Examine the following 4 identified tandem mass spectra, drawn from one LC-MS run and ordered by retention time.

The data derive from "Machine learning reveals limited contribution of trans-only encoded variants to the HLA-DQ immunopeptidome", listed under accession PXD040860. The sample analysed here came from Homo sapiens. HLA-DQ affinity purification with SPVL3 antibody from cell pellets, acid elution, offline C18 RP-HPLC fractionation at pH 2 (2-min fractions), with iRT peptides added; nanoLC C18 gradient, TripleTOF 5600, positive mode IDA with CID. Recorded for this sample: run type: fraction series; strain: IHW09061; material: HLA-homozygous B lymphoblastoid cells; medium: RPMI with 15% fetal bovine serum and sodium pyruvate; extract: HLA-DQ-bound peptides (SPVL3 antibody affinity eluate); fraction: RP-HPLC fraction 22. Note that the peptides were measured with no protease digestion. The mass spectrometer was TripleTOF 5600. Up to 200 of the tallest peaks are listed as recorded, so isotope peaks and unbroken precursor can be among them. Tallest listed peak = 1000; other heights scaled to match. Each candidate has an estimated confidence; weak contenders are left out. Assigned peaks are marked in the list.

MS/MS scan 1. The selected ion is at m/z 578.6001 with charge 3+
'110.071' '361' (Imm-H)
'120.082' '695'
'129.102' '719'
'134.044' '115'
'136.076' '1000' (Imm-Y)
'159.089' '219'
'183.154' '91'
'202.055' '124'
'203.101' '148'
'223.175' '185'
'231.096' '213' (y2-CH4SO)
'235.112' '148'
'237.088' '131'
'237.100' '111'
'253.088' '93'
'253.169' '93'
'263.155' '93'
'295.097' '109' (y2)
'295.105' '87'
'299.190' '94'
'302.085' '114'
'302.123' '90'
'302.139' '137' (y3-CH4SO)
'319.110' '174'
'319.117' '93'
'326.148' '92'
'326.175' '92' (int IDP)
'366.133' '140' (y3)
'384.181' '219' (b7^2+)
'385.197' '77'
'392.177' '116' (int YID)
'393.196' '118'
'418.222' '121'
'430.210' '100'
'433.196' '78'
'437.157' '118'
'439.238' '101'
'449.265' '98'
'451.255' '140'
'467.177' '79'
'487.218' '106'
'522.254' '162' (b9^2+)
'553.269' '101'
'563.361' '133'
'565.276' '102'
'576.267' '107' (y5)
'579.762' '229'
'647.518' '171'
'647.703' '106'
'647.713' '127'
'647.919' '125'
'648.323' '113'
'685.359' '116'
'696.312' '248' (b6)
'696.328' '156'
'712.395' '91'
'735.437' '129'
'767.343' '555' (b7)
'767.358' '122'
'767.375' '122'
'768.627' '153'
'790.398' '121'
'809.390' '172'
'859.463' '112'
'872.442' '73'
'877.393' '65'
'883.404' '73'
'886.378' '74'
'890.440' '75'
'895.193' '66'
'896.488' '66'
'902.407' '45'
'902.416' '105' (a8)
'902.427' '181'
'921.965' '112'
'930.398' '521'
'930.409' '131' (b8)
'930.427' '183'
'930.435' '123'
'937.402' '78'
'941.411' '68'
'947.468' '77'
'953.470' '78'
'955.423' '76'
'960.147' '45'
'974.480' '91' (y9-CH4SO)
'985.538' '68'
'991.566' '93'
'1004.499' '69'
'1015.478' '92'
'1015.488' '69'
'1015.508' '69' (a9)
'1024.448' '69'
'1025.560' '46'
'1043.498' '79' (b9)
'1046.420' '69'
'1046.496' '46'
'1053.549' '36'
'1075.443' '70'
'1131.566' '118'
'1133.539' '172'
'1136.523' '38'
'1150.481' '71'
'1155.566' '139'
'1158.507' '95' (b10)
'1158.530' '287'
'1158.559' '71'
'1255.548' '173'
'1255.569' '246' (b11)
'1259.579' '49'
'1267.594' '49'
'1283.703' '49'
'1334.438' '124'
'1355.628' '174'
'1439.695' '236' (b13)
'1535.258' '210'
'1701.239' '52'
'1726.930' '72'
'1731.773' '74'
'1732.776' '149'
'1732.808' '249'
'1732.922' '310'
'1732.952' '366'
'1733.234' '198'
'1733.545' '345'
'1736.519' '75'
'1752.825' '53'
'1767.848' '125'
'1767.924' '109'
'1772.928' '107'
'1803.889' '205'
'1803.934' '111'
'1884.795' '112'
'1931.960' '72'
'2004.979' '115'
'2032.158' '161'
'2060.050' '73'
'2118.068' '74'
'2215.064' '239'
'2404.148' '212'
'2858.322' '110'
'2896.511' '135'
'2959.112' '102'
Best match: RHGSEEAYIDPIAM(ox)E (prob. 0.99)
Calculated monoisotopic mass: 1732.7726 Da; Mass error: +3.4 ppm; Bonds covered: 8 of 14; Species: Homo sapiens; Stretches of unproven order: R1-E6, M14-E15

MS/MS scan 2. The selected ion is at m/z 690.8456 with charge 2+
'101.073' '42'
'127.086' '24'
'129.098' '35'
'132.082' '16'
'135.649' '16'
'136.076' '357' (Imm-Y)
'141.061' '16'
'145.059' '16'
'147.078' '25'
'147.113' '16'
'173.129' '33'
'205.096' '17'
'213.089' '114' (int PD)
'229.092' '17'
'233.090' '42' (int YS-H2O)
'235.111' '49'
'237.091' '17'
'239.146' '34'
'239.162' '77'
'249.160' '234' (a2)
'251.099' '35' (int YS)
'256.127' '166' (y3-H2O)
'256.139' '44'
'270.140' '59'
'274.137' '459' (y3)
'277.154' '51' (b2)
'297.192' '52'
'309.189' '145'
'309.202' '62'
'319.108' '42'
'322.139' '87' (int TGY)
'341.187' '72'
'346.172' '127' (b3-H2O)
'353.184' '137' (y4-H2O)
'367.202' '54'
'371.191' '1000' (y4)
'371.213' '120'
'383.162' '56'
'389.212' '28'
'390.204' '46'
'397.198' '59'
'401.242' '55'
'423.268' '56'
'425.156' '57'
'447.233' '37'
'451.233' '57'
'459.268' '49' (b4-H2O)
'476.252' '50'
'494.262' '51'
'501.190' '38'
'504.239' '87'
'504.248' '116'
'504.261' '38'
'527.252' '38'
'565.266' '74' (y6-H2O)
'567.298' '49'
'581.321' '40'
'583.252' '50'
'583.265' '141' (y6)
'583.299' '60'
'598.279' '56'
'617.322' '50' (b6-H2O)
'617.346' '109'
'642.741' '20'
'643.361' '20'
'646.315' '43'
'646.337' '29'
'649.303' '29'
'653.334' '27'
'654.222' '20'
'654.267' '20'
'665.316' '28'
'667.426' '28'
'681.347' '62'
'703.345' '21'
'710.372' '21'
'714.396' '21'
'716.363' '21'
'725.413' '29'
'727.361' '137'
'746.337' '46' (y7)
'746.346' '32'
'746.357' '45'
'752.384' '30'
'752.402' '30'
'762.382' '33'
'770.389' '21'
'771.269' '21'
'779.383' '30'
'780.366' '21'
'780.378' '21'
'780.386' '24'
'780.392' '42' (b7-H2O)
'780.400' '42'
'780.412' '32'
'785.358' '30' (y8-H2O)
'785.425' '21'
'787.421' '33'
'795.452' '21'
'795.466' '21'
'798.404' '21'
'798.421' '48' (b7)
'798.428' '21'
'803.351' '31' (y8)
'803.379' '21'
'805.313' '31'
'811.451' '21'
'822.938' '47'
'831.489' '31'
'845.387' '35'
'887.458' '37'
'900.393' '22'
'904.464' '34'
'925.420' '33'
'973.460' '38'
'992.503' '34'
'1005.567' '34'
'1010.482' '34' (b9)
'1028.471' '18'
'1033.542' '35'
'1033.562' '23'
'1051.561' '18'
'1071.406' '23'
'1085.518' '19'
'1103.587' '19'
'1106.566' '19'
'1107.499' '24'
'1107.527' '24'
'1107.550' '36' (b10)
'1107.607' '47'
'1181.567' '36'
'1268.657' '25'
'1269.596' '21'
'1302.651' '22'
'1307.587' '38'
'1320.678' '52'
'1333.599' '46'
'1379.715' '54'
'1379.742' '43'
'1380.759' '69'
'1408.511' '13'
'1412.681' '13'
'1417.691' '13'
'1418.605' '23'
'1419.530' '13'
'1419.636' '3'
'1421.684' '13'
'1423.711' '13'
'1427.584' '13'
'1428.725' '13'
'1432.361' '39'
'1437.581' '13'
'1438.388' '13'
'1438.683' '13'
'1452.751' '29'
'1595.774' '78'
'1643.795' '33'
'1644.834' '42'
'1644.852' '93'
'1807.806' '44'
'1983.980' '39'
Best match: LYSITGYPDPPGT (prob. 0.99)
Calculated monoisotopic mass: 1379.6609 Da; Mass error: +11.4 ppm; Bonds covered: 6 of 12; Species: Homo sapiens; Stretches of unproven order: L1-Y2, S3-T5, P8-D9, P11-T13

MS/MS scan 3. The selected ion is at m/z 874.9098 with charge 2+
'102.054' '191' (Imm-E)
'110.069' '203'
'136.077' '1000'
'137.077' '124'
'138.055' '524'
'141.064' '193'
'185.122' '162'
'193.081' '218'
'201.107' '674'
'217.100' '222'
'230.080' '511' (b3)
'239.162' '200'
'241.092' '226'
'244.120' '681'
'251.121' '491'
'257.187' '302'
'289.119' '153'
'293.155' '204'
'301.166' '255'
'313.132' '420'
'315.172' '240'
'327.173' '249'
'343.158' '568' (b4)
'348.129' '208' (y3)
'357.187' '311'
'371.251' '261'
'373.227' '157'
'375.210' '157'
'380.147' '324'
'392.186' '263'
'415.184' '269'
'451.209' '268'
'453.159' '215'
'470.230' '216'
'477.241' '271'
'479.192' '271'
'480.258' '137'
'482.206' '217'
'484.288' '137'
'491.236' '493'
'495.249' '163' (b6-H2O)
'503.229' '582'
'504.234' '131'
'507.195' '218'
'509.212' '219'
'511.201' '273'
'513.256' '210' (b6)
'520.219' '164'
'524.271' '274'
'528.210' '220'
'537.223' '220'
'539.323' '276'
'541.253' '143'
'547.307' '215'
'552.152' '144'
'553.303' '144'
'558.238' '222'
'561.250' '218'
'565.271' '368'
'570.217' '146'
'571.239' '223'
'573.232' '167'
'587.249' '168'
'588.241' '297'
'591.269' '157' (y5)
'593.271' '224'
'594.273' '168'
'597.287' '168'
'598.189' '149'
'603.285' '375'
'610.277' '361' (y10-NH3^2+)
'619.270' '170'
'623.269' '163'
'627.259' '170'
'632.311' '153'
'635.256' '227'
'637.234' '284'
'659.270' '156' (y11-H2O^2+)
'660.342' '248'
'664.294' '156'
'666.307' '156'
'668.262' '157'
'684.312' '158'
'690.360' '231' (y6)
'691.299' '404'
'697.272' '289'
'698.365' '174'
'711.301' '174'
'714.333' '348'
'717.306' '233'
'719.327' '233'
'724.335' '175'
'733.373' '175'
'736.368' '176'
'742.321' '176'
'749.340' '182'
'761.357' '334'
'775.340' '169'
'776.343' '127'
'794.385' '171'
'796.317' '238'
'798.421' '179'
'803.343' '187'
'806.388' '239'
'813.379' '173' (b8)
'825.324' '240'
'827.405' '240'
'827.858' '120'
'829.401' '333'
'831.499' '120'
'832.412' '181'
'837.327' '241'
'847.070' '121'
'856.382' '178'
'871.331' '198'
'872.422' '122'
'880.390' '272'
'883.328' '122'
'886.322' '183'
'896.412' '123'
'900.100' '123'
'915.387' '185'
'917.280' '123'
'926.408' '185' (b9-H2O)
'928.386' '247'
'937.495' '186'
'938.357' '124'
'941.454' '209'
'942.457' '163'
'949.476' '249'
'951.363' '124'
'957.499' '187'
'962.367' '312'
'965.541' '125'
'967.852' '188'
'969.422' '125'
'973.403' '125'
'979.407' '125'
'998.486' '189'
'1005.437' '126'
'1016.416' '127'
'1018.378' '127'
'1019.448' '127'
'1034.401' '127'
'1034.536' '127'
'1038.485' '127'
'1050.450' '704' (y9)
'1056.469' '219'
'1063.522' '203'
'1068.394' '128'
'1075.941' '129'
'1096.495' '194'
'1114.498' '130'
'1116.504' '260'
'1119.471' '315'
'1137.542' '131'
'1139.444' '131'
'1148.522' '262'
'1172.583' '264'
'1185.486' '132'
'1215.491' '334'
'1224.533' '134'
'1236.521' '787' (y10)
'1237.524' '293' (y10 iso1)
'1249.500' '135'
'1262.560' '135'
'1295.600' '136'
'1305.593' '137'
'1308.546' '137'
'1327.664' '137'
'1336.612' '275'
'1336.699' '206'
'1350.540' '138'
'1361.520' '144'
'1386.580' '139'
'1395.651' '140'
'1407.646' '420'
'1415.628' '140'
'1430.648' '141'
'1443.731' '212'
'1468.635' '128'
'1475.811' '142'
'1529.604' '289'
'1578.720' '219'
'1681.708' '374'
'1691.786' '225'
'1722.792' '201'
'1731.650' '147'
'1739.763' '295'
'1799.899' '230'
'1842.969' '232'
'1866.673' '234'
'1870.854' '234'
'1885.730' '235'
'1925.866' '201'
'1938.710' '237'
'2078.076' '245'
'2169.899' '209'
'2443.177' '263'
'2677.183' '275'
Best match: DGGIAVWNMDVSREEA (prob. 0.90)
Calculated monoisotopic mass: 1747.7835 Da; Mass error: +12.3 ppm; Bonds covered: 8 of 15; Species: Homo sapiens; Stretches of unproven order: D1-G3, A5-V6, M9-D10, S12-R13, E14-A16

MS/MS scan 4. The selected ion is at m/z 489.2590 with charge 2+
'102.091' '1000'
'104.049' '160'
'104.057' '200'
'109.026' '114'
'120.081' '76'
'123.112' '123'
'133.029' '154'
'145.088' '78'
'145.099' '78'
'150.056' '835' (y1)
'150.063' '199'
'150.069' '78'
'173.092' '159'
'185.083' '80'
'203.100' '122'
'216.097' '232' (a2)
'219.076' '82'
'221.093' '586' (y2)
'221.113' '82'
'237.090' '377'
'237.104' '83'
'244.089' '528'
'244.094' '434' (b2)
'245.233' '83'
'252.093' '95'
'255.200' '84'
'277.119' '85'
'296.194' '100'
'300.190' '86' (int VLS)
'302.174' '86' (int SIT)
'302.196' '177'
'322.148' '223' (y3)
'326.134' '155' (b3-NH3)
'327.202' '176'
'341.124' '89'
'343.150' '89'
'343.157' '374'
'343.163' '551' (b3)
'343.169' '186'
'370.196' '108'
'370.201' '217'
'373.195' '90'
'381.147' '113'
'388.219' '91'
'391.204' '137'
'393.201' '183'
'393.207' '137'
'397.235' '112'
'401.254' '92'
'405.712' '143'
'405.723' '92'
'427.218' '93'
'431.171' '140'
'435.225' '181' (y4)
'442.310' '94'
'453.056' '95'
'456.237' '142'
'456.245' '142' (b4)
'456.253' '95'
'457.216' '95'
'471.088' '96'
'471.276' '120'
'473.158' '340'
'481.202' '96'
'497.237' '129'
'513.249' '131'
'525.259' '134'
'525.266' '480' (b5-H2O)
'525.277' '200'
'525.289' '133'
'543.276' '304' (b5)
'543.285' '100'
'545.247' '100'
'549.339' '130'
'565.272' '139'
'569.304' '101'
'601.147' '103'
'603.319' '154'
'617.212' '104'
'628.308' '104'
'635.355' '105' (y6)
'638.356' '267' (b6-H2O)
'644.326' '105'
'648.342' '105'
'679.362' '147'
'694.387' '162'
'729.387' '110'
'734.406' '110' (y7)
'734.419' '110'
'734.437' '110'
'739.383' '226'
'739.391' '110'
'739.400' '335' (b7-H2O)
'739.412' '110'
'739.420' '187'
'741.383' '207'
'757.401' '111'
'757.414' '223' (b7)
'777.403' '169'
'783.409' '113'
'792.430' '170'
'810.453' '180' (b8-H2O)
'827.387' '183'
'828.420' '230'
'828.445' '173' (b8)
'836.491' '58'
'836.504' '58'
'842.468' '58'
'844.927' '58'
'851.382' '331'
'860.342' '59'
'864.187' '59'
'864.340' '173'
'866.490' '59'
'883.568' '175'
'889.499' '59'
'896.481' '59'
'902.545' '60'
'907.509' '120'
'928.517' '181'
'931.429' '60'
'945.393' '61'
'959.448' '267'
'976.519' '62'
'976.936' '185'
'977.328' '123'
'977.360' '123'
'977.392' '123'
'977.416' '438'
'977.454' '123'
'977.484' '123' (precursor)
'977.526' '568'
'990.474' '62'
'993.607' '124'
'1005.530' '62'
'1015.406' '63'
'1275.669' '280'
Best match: NEVLSITAM (prob. 0.99)
Calculated monoisotopic mass: 976.4899 Da; Mass error: +13.8 ppm; Bonds covered: 7 of 8; Species: Homo sapiens; Stretches of unproven order: N1-E2